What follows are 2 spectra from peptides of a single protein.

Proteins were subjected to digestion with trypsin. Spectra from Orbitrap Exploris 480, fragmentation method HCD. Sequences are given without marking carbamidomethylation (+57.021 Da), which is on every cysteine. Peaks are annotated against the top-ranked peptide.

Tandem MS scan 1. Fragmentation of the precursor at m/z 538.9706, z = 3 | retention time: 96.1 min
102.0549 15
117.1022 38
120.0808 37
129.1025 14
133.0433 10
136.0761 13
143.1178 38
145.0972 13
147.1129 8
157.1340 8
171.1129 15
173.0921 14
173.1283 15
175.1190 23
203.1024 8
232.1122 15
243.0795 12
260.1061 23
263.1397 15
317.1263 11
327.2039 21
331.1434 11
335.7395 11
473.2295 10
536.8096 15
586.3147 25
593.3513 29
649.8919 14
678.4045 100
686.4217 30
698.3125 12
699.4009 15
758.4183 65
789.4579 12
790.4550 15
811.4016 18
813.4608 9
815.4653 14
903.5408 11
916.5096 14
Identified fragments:
| m/z | ion |
|---|---|
| 175.12 | y1 |
| 335.74 | y5^2 |
| 536.81 | y9^2 |
| 593.35 | y10^2 |
| 649.89 | y11^2 |
| 678.40 | y12^2 |
| 758.42 | y13^2 |
| 260.11 | b2 |
| 317.13 | b3 |
| 232.11 | a2 |
| 331.14 | internal CGL |
| 102.05 | imm E |
| 133.04 | imm C(cam) |
Match: VCGLLTEGDLLLRR
Probability: 99%
Alternative assignments: -

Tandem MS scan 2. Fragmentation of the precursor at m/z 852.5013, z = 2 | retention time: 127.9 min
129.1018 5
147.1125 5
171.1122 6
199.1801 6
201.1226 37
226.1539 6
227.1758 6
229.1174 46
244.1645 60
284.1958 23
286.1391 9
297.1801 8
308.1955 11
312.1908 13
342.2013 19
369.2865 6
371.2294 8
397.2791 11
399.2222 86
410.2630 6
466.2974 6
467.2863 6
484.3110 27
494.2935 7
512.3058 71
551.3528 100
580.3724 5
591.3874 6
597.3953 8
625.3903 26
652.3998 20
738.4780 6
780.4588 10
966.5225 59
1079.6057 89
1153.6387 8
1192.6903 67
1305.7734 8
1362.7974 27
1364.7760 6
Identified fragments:
| m/z | ion |
|---|---|
| 147.11 | y1 |
| 244.16 | y2 |
| 551.35 | y5 |
| 652.40 | y6 |
| 780.46 | y7 |
| 966.52 | y9 |
| 1079.61 | y10 |
| 1192.69 | y11 |
| 1305.77 | y12 |
| 1362.80 | y13 |
| 229.12 | b2 |
| 342.20 | b3 |
| 399.22 | b4 |
| 512.31 | b5 |
| 625.39 | b6 |
| 738.48 | b7 |
| 1153.64 | b11 |
| 129.10 | y1-H2O |
| 226.15 | y2-H2O |
| 494.29 | b5-H2O |
| 201.12 | a2 |
| 371.23 | a4 |
| 484.31 | a5 |
| 597.40 | a6 |
| 171.11 | internal LG |
| 199.18 | internal IL-CO |
| 227.18 | internal IL |
| 284.20 | internal ILG |
| 308.20 | internal PPL |
| 397.28 | internal ILGL |
Match: DILGLIIDAQTPPLPK
Probability: 99%
Alternative assignments: -

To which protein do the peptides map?
CBS domain-containing protein (pRL90009, Q1M8W5, Rhizobium johnstonii).

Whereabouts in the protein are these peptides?
VCGLLTEGDLLLRR (44-57), DILGLIIDAQTPPLPK (136-151).

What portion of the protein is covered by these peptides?
30 out of 226 residues (13%).